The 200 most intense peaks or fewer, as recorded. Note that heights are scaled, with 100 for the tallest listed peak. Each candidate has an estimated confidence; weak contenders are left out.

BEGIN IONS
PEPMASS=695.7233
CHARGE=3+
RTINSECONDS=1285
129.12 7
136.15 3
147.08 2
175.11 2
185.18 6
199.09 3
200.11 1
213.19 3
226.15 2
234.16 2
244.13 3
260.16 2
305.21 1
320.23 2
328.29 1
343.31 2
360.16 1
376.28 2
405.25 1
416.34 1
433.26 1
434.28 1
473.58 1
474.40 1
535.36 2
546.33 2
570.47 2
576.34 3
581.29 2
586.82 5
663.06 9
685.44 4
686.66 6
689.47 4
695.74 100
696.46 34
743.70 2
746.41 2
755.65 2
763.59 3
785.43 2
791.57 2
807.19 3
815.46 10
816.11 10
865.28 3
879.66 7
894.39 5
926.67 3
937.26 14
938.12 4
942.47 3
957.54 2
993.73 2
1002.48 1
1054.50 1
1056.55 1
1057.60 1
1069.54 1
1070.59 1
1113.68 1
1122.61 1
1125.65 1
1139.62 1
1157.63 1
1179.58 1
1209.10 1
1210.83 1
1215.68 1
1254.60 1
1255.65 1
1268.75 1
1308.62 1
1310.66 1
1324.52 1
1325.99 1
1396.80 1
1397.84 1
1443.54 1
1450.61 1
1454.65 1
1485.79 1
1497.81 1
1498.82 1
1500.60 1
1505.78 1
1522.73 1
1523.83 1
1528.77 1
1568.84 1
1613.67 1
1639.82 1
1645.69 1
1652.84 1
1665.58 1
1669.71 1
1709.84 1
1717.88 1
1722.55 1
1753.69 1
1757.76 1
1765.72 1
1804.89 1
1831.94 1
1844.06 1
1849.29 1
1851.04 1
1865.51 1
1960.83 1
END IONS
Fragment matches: 147.08: y1 +K; 234.16: y2 +S; 305.21: y3 +A; 376.28: y4 +A; 576.34: y6 +AE; 689.47: y7 +L; 473.58: y9++ +KE; 815.46: y15++; 879.66: y16++ +K; 586.82: y16+++; 937.26: y17++ +D; 993.73: y18++ +L; 663.06: y18+++; 213.19: b2 +VL; 328.29: b3 +D; 1139.62: b10; 570.47: b10++; 1396.80: b12 +KE; 755.65: b13++ +L; 926.67: b17++; 129.12: y1-H2O; 1057.60: y10-H2O; 535.36: b5-H2O; 1122.61: b10-NH3; 746.41: b13-H2O++; 185.18: a2; 1397.84: b12 isotope
Shortlist:
1) VLDKPSRLTEKELAEAASK, probability 99%
Modified residues: none; Molecular formula: C90H157N25O31; Bond coverage: 11 of 18; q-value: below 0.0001; Protein match: Periphilin-1 (PPHLN1, Q8NEY8); Location: 217-235; Species: Homo sapiens; Precursor neutral mass: 2084.148 Da

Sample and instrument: organism=Homo sapiens. Conditions of this sample: strain: HEK293T; material: cells; extract: GFP-Trap immunoprecipitate, on-bead tryptic digest. Cleaved with trypsin. Precursors were fragmented using HCD; instrument: Orbitrap Fusion. Expect fragment mass errors of up to 0.5 m/z.